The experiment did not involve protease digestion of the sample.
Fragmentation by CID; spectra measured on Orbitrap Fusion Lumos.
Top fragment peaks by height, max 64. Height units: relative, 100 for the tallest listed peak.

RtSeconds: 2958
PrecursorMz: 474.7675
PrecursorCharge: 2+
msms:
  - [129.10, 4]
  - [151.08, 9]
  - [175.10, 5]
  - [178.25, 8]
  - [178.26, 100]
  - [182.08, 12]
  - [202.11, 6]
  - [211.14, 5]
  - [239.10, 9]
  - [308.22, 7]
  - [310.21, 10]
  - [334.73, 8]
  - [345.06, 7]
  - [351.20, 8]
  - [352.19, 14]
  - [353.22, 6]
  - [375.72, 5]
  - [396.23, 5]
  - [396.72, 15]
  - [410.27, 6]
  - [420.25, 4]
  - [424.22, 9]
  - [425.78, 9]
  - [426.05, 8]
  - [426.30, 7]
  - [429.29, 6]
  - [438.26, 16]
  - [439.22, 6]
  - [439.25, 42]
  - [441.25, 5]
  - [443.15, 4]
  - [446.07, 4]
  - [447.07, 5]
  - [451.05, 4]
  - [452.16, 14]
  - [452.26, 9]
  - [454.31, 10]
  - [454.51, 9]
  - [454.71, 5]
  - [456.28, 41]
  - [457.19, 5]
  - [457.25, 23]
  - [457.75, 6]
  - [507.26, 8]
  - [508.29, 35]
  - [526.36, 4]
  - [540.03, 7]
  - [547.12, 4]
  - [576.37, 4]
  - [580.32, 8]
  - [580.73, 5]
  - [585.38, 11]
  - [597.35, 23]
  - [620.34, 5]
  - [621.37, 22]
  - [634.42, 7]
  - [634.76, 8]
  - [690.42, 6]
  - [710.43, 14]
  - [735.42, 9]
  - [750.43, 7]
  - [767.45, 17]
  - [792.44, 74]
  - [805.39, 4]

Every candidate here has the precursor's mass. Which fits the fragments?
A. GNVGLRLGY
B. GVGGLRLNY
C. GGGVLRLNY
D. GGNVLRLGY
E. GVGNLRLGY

(E)

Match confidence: very high, 99%
Peak assignments:
mz,ion
792.44,y7
508.29,y4
597.35,b6
621.37,y5
767.45,b8
396.72,y7++
710.43,b7
352.19,y3
182.08,y1
239.10,y2
735.42,y6
424.22,b5-NH3
580.32,b6-NH3
750.43,b8-NH3
441.25,b5
375.72,b8-NH3++
129.10,a2